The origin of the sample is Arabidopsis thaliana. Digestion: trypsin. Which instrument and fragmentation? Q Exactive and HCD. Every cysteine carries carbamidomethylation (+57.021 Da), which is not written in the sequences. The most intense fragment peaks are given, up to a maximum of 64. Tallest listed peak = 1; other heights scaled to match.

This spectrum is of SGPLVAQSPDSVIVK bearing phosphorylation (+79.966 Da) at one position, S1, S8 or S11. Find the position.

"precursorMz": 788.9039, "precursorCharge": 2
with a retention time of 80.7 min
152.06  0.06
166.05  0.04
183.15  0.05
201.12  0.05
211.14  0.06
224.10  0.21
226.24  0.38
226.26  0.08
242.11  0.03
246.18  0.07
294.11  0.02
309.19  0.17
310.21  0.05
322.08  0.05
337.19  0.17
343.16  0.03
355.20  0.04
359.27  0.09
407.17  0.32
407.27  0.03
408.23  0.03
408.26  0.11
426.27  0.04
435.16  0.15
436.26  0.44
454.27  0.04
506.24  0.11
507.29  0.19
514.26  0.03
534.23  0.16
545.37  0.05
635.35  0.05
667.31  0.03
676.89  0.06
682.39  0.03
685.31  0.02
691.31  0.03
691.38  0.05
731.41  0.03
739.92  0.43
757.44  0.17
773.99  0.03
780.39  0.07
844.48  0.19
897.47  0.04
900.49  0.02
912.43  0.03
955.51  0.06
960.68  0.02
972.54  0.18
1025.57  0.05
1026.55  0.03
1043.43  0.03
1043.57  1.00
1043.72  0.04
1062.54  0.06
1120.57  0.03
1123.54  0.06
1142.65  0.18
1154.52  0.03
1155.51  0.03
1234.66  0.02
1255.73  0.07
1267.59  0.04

With the modification at S1, the peptide reads S[Phospho]GPLVAQSPDSVIVK. S1 fits y8 at 844.48, y9 at 972.54 and y10 at 1043.57; the alternative, S8, fails to. Checked against y8 at 844.48, y9 at 972.54 and y10 at 1043.57: S1 fits, no fit for S11.

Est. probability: 0.99
Labelled peaks: 183.15 int(PL-CO), 211.14 int(PL), 224.10 b3-H3PO4, 246.18 y2, 310.21 int(PLV), 322.08 b3, 337.19 b4-H3PO4, 359.27 y3, 407.17 a4, 435.16 b4, 436.26 b5-H3PO4, 506.24 a5, 507.29 b6-H3PO4, 534.23 b5, 545.37 y5, 635.35 b7-H3PO4, 676.89 y13++, 739.92 p-H3PO4++, 757.44 y7, 780.39 p-NH3++, 844.48 y8, 955.51 y9-NH3, 972.54 y9, 1025.57 y10-H2O, 1026.55 y10-NH3, 1043.57 y10, 1142.65 y11, 1255.73 y12